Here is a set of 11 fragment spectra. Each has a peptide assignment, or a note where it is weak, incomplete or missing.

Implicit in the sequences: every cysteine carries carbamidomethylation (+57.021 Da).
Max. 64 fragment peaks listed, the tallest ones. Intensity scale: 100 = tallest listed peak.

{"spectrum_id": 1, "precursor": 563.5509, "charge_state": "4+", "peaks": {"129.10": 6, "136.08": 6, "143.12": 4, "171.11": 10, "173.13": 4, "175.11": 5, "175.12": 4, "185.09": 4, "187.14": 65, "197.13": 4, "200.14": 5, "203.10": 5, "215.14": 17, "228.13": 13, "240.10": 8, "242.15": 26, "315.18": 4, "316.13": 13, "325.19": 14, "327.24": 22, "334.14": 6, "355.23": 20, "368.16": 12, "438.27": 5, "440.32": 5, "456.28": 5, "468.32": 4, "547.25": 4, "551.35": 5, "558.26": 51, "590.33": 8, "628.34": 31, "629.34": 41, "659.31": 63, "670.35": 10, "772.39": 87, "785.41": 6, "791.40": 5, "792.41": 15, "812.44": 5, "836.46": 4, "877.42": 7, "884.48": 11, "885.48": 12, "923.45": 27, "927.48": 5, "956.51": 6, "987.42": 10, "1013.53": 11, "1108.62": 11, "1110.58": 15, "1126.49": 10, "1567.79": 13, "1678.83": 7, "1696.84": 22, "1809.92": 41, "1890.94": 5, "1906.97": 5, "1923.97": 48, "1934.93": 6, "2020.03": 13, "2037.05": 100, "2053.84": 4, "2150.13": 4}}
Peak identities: [(670.35, "y5"), (884.48, "y7 +TI"), (1013.53, "y8 +E"), (1110.58, "y9 +P"), (1567.79, "y13"), (1696.84, "y14 +E"), (1809.92, "y15 +L"), (1923.97, "y16 +N"), (2037.05, "y17 +L"), (2150.13, "y18 +I"), (215.14, "b2 +TI"), (129.10, "y1-H2O"), (1678.83, "y14-H2O"), (2020.03, "y17-NH3"), (197.13, "b2-H2O"), (187.14, "a2"), (885.48, "y7 iso1")]
Call: TILNLEAKEEPETIEEHKK [99%]
Source protein: Inositol 1,4,5-triphosphate receptor associated 2 (IRAG2, Q12912)
Position in protein: 157-175

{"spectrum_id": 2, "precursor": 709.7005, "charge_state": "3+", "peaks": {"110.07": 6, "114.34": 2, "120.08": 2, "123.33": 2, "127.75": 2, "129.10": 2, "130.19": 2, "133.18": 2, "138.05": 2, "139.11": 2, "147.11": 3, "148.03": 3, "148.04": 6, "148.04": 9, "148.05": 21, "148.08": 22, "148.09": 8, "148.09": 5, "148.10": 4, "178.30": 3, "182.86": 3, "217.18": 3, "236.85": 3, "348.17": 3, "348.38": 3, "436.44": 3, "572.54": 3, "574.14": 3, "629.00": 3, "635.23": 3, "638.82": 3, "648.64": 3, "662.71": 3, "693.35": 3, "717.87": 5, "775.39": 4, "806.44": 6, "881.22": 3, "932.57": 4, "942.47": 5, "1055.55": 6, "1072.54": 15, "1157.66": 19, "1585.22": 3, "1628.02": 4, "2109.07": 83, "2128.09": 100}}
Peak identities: [(147.11, "y1 +K"), (693.35, "y6"), (806.44, "y7 +L"), (1072.54, "y9 +HE"), (942.47, "b8"), (1055.55, "b9 +I"), (717.87, "b12++ +HEL"), (129.10, "y1-H2O"), (110.07, "imm H"), (120.08, "imm F")]
Call: ENTHFTVLIHELAEAFQK [90%]
Source protein: Chitinase-3-like protein 2 (CHI3L2, Q15782)
Position in protein: 151-168

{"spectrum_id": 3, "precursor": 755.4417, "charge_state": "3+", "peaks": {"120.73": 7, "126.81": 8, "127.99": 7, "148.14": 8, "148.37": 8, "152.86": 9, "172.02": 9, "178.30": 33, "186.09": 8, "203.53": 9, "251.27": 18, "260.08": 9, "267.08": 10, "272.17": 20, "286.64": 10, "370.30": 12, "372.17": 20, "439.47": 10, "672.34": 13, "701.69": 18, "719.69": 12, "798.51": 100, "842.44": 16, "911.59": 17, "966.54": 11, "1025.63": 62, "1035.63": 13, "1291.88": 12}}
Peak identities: [(272.17, "y2 +PR"), (842.44, "b9")]
Call: RGGCGALGLLLLLLGAACLIPR [60%]

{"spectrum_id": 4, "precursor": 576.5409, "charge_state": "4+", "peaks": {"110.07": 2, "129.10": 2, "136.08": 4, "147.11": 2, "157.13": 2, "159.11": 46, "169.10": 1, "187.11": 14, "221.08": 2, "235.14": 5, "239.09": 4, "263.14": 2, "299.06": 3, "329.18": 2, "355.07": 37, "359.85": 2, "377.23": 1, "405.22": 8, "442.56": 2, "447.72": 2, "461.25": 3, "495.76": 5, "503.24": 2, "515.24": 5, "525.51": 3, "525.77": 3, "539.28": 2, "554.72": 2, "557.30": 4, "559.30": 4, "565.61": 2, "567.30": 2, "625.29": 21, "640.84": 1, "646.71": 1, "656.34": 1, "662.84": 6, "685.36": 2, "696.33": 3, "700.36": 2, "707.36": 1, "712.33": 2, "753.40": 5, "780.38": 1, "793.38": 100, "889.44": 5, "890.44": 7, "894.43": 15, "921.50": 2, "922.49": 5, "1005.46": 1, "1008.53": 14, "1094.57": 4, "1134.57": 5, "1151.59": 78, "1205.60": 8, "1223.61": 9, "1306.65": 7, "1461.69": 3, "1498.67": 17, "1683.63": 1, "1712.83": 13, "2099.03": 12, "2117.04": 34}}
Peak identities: [(147.11, "y1 +K"), (625.29, "y5"), (696.33, "y6 +A"), (793.38, "y7 +P"), (894.43, "y8 +T"), (447.72, "y8++"), (1461.69, "y14"), (1712.83, "y17 +PGP"), (2117.04, "y21"), (187.11, "b2 +SV"), (129.10, "y1-H2O"), (1005.46, "y9-NH3"), (503.24, "y9-NH3++"), (2099.03, "y21-H2O"), (169.10, "b2-H2O"), (921.50, "b10-H2O"), (461.25, "b10-H2O++"), (159.11, "a2"), (405.22, "internal PVAH"), (559.30, "internal PVAHPG"), (110.07, "imm H")]
Call: SVPVAHPGPPPASSQTPAPEHDK [90%]
Source protein: Capping protein-inhibiting regulator of actin dynamics (CRACD, Q6ZU35)
Position in protein: 928-950

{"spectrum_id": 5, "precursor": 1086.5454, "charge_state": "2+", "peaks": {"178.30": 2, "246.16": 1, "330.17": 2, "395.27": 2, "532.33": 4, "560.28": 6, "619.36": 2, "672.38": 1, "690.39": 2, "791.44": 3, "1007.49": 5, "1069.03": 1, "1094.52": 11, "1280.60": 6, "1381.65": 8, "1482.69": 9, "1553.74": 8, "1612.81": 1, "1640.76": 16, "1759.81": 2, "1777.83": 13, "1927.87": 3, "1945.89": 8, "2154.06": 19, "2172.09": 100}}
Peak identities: [(1381.65, "y13"), (791.44, "b8"), (1007.49, "b10 +ES"), (1553.74, "b15"), (1640.76, "y15-NH3"), (2172.09, "precursor")]
Call: GISLGSYLESLM(ox)ANTISSNAK [60%]

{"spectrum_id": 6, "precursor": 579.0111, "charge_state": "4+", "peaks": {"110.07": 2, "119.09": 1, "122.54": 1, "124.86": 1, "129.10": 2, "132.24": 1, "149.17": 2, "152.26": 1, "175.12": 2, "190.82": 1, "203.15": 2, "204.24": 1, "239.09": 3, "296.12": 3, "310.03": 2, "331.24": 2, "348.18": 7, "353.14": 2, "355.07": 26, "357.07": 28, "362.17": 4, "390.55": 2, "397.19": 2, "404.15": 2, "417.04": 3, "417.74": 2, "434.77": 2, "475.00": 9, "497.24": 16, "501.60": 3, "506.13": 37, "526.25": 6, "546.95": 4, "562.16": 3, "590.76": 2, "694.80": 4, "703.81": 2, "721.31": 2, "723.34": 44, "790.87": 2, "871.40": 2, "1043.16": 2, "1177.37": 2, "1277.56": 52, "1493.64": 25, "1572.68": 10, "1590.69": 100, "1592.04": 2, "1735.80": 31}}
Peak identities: [(175.12, "y1 +R"), (721.31, "y6"), (590.76, "y10++"), (1277.56, "y11 +P"), (703.81, "y12++ +E"), (1493.64, "y13 +S"), (1590.69, "y14 +P"), (497.24, "b5"), (723.34, "b7 +PE"), (362.17, "b7++"), (694.80, "y12-H2O++"), (1572.68, "y14-H2O")]
Call: AGRPDPEPSEPSKEDQESSDR [90%]
Source protein: Capping protein-inhibiting regulator of actin dynamics (CRACD, Q6ZU35)
Position in protein: 993-1013

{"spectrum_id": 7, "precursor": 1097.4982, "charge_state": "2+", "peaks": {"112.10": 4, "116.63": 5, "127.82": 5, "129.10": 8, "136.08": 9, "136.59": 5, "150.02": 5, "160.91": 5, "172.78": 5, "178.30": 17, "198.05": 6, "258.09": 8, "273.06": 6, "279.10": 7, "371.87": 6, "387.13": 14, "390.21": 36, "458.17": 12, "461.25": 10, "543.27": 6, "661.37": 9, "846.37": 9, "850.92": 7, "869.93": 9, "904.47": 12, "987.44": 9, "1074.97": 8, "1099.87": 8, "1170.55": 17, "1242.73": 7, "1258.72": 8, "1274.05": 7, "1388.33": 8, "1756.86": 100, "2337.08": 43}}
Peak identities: [(390.21, "y3 +SQR"), (461.25, "y4 +A"), (904.47, "y8-H2O"), (136.08, "imm Y")]
Call: KSTSSSSSEFEDLNAYASQR [60%]

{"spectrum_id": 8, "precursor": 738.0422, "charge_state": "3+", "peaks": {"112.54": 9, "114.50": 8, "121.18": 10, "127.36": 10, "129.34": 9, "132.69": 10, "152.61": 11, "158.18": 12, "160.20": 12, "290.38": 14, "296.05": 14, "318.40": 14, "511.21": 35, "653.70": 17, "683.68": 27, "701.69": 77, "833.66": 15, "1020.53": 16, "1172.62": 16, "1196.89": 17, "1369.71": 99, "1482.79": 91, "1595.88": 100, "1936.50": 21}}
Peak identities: [(1369.71, "y11"), (1482.79, "y12 +L"), (1595.88, "y13 +L")]
Call: QEMDLLLQEKMAHVEELR [40%]; or ENVSVSVQPGSSSVSRAGSLHK [10%]

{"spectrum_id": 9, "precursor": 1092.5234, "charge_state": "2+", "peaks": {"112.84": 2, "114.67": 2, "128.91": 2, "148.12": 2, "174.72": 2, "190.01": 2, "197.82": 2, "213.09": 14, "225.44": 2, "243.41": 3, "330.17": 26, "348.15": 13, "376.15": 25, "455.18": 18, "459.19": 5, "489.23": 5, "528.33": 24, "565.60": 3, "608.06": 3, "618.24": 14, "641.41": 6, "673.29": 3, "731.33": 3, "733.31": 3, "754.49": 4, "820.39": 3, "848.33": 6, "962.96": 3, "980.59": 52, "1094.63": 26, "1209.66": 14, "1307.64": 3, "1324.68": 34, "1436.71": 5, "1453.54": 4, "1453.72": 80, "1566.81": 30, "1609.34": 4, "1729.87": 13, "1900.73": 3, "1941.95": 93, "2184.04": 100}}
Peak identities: [(528.33, "y4"), (641.41, "y5 +I"), (754.49, "y6 +L"), (980.59, "y8 +PE"), (1094.63, "y9 +N"), (1209.66, "y10 +D"), (1324.68, "y11 +D"), (1453.72, "y12 +E"), (1566.81, "y13 +I"), (1729.87, "y14 +Y"), (1941.95, "y16 +PD"), (455.18, "b4"), (618.24, "b5 +Y"), (731.33, "b6 +I"), (1436.71, "y12-NH3"), (962.96, "y16-NH3++"), (2184.04, "precursor"), (213.09, "internal PD"), (376.15, "internal PDY"), (489.23, "internal PDYI"), (733.31, "internal PDYIED")]
Call: (ac)-AEPDYIEDDNPELIRPQK [99%]
Source protein: Protein FAM107B (FAM107B, Q9H098)
Position in protein: 2-19

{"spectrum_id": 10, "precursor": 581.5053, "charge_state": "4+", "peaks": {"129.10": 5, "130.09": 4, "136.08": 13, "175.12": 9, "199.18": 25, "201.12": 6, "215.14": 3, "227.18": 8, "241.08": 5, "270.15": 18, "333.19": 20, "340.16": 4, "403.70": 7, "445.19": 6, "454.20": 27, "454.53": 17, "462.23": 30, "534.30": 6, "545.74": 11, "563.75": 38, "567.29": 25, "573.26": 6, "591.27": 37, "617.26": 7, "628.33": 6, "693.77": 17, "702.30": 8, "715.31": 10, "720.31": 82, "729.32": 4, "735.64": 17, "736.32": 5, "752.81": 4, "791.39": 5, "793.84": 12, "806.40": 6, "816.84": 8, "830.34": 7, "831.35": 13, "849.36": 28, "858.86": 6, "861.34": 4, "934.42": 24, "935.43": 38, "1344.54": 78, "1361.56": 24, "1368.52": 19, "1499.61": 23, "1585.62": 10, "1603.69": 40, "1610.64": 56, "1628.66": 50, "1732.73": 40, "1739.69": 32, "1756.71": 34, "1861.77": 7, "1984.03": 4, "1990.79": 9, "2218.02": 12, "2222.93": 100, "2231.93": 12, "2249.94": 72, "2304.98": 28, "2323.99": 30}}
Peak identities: [(175.12, "y1 +R"), (333.19, "y3 +SA"), (462.23, "y4 +E"), (591.27, "y5 +E"), (791.39, "y7 +LS"), (1732.73, "b17"), (1861.77, "b18 +E"), (573.26, "y5-H2O"), (1628.66, "b16-NH3")]
Call: DDDDINDVASMAGVNLSEESAR [60%]

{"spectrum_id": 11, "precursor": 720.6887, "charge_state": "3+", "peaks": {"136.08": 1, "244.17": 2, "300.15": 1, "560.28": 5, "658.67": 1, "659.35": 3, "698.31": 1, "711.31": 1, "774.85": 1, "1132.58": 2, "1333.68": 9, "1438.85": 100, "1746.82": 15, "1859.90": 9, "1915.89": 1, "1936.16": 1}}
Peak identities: no assignments
Call: none found

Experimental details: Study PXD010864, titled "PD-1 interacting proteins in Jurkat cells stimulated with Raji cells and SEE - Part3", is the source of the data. Derived from Homo sapiens. Affinity purification-mass spectrometry of Twin-Strep-tagged PD-1 expressed in Jurkat T cells to define the PD-1 interactome after contact with Raji B cells, with or without PD-L1 and the superantigen SEE. Cells were lysed before or 2 and 5 min after contact, with untagged PD-1 Jurkat cells as specificity controls, in three biological replicates. The runs here are peak lists from data-dependent runs used for spectral library building. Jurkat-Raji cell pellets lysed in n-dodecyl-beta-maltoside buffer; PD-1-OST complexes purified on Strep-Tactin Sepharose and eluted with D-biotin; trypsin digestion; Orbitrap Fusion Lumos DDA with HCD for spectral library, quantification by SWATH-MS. The peptides come from proteins digested with trypsin. For these measurements the instrument was Orbitrap Fusion Lumos. The peak lists were processed by MaxQuant, which moves fragments of known charge to their 1+ m/z.